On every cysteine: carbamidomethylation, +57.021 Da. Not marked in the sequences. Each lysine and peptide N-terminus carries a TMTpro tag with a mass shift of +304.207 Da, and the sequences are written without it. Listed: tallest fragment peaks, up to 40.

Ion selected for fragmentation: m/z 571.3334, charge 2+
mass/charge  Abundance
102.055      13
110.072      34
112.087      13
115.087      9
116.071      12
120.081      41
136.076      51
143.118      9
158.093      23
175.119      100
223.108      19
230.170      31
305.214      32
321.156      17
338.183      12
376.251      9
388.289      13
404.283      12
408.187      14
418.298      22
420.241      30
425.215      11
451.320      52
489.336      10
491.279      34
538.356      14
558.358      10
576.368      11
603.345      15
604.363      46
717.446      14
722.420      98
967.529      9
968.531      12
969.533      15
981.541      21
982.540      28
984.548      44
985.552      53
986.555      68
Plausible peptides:
- DAILSYR (confidence 0.99)
Molecular formula: C45[13C]7H85N11[15N]2O15
Theoretical neutral mass: 1140.6464 Da
Error: +5.1 ppm
Bond coverage: 6 of 6
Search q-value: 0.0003
Neutral mass: 1140.652 Da
Order not fixed by the main ion series: none
Peak labels: 112.087 -> imm(R-NH3); 136.076 -> imm(Y); 158.093 -> y1-NH3; 175.119 -> y1; 305.214 -> whole tag; 321.156 -> y2-NH3; 338.183 -> y2; 408.187 -> y3-NH3; 420.241 -> b1; 425.215 -> y3; 491.279 -> b2; 576.368 -> a3; 604.363 -> b3; 717.446 -> b4; 722.420 -> y6

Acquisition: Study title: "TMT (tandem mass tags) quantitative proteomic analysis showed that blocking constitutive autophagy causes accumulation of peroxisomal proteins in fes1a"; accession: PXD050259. In terms of species, the sample is from Arabidopsis thaliana. Sample details: material: seedlings; medium: MS solid medium. Protein cleavage by trypsin. These are HCD spectra acquired on Q Exactive HF.